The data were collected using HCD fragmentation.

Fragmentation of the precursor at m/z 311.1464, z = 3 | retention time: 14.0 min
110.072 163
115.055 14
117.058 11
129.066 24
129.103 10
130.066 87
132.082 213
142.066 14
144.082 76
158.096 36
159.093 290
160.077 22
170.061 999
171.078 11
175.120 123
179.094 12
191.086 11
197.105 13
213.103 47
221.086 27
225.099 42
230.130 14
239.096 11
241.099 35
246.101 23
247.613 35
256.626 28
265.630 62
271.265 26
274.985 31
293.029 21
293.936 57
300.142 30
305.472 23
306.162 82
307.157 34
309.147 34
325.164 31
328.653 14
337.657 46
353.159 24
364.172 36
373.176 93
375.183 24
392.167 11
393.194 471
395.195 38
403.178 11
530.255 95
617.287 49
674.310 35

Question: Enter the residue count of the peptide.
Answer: Number of residues: 8.

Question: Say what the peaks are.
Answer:
  110.07 immonium H
  129.07 int AG
  158.10 y1-NH3
  159.09 immonium W
  175.12 y1
  197.11 int SH-CO
  225.10 int SH
  230.13 a2
  256.63 y4-H2O++
  265.63 y4++
  300.14 y5-H2O++
  305.47 precursor-NH3+++
  306.16 y2
  309.15 y5++
  328.65 y6-H2O++
  337.66 y6++
  353.16 int AGSH
  364.17 y7-H2O++
  373.18 y7++
  375.18 y3-H2O
  393.19 y3
  530.26 y4
  617.29 y5
  674.31 y6

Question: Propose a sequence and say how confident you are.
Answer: WAGSHSMR
Estimated probability: 0.99
Could also be: none